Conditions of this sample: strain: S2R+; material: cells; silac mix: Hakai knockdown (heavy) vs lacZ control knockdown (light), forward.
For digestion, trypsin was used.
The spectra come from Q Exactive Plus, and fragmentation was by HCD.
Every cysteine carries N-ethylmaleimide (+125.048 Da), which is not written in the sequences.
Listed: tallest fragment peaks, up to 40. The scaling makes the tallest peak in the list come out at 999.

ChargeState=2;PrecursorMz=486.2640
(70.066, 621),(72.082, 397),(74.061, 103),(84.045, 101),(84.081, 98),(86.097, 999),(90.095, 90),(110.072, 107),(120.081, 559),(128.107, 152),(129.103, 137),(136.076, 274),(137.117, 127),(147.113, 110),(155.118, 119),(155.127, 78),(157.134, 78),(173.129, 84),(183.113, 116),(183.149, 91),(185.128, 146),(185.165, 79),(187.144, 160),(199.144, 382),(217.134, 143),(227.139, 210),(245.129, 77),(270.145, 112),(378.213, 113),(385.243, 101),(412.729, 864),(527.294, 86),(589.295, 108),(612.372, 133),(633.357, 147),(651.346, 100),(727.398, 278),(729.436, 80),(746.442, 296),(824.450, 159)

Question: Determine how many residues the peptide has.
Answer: It contains 8 residues.

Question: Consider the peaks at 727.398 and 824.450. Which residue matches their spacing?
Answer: Taking the difference yields 97.052, in agreement with proline (P), residue mass 97.053.

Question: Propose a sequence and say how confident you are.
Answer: FPDNISLR(+10) [very strong]

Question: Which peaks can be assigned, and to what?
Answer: Imm-L/I (86.097), y7^2 (412.729), Imm-P (70.066), Imm-F (120.081), y6 (727.398), y7 (824.450), y1 (185.128), a2 (217.134), y5 (612.372), y3 (385.243), b2 (245.129)

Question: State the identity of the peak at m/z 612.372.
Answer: The signal at m/z 612.372 is annotated y5: the last 5 residues (NISLR), charge 1+.

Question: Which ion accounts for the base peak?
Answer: mz=86.097; ion=Imm-L/I; description=the immonium ion of leucine or isoleucine

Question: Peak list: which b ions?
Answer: b2.

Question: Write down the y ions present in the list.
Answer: y1, y3, y5, y6 and y7.